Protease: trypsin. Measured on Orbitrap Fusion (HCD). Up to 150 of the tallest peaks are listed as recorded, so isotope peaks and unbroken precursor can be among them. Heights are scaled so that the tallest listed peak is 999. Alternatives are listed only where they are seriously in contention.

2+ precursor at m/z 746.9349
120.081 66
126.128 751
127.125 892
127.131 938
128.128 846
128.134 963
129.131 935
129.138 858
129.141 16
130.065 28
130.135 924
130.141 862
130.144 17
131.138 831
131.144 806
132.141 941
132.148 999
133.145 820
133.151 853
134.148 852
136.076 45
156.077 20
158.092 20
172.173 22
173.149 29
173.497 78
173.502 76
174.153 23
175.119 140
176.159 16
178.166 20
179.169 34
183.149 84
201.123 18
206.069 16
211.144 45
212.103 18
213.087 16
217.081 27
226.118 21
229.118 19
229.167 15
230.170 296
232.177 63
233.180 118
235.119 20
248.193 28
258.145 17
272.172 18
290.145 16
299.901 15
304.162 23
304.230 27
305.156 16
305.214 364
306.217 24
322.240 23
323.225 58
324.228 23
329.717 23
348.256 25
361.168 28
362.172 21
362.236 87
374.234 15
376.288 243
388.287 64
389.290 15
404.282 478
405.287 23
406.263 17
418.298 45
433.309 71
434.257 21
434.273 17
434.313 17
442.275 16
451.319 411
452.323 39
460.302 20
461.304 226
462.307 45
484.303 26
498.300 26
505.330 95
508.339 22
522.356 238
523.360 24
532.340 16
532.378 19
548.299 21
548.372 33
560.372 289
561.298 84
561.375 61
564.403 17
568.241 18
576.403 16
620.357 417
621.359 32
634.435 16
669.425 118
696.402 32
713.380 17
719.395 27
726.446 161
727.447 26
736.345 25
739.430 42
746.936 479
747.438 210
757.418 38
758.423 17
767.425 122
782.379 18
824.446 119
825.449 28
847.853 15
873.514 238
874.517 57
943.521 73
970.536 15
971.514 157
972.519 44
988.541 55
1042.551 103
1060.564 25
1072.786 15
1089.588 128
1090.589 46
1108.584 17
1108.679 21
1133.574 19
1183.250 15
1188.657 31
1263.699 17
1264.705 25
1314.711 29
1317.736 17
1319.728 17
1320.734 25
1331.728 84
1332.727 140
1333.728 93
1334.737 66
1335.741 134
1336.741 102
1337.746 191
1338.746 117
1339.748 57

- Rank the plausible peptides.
  * (tmtpro)-ISDFGFAK(tmtpro): 99%

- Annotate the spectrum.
  120.081,immonium F
126.128,reporter ion
127.125,reporter ion
127.131,reporter ion
128.128,reporter ion
128.134,reporter ion
129.131,reporter ion
129.138,reporter ion
129.141,reporter ion
130.135,reporter ion
130.141,reporter ion
130.144,reporter ion
131.138,reporter ion
131.144,reporter ion
132.141,reporter ion
132.148,reporter ion
133.145,reporter ion
133.151,reporter ion
134.148,reporter ion
305.214,intact tag
306.217,intact tag isotope
418.298,b1+
433.309,y1-H2O+
434.313,y1-H2O+ isotope
451.319,y1+
452.323,y1+ isotope
505.330,b2+
522.356,y2+
523.360,y2+ isotope
620.357,b3+
621.359,b3+ isotope
669.425,y3+
726.446,y4+
727.447,y4+ isotope
739.430,a4+
746.936,parent++
747.438,parent++ isotope
767.425,b4+
824.446,b5+
825.449,b5+ isotope
873.514,y5+
874.517,y5+ isotope
943.521,a6+
970.536,y6-H2O+
971.514,b6+
972.519,b6+ isotope
988.541,y6+
1042.551,b7+

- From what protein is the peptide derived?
  Testis-specific serine/threonine-protein kinase 4 (Tssk4, A6KH28), residues 164 to 171.

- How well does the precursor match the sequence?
  Calc. m/z 746.9364, error -2.0 ppm.

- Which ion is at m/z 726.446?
  The peak at m/z 726.446 comes from y4+, that is, the last 4 residues (GFAK), charge 1+.